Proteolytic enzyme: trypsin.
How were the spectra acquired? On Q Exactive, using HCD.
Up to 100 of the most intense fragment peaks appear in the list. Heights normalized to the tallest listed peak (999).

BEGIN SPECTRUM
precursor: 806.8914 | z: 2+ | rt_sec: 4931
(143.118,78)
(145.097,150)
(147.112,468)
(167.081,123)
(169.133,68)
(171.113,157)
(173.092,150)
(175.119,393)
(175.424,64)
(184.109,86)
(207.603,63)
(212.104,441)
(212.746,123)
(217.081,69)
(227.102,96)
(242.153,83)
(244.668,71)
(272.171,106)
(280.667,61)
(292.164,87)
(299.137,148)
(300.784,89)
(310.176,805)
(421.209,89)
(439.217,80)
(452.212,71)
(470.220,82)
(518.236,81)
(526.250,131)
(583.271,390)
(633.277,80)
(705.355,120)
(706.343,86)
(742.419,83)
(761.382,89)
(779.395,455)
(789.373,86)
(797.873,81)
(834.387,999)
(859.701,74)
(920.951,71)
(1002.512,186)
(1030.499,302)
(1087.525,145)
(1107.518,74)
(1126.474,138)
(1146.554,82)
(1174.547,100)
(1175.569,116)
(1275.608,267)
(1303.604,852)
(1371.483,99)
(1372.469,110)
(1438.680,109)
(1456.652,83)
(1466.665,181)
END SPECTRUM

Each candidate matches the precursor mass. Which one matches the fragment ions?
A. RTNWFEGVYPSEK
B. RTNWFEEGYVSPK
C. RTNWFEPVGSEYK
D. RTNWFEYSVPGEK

C
Compare the matched b and y ions: 6 for A, 6 for B, 14 for C and 6 for D.

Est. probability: 99%
Assigned peaks:
mz,ion
834.387,b6
1303.604,b11
310.176,y2
147.112,y1
779.395,y7
583.271,y5
1030.499,b8
1275.608,a11
1002.512,a8
1466.665,b12
1087.525,b9
526.250,y4
705.355,b5
1438.680,y12-H2O
1174.547,b10
227.102,int. EP
761.382,y7-H2O
421.209,y3-H2O
292.164,y2-H2O
1456.652,y12
470.220,int. PVGSE
797.873,precursor-H2O 2+
439.217,y3
217.081,int. SE